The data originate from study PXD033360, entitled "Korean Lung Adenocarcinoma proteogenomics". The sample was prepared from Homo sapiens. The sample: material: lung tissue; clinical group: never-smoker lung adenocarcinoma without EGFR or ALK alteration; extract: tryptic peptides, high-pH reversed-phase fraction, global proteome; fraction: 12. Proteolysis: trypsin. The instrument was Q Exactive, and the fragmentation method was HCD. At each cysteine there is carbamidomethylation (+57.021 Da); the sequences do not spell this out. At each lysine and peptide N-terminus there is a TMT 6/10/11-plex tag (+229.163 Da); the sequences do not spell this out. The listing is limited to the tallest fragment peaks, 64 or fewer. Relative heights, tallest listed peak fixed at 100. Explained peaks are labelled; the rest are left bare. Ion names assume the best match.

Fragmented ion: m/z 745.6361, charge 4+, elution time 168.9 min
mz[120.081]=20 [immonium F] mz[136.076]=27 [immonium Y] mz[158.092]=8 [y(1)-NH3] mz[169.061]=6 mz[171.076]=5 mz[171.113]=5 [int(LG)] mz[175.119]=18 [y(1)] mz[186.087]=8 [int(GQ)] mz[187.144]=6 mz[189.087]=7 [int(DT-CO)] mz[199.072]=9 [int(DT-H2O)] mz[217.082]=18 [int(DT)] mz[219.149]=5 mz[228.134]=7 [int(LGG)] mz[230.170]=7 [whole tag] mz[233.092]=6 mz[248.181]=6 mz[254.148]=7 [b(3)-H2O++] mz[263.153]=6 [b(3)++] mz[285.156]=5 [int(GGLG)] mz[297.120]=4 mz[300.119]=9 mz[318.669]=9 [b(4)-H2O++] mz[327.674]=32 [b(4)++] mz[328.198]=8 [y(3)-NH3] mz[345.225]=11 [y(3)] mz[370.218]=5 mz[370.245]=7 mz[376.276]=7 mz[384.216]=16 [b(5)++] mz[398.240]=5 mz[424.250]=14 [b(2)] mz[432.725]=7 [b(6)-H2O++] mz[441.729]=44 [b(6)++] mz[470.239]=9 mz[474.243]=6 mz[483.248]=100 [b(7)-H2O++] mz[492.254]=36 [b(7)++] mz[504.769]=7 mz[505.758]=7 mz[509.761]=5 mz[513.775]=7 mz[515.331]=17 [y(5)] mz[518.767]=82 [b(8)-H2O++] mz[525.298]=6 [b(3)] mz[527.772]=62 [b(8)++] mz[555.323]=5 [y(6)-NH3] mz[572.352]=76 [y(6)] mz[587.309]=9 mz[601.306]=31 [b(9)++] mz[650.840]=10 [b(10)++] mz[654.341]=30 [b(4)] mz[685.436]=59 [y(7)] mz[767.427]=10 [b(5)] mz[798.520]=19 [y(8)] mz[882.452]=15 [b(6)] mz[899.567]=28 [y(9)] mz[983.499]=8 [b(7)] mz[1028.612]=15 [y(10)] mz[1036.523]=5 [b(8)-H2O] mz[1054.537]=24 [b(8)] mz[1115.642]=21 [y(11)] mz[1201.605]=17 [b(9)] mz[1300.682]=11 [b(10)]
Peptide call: GHTEIDTAFVYSEGQSETILGGLGLR
Certainty: 95%
Modified residues: only the fixed ones
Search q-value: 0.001
Order taken from the database: G1-H2, Y11-Q15, G22-L23, G24-L25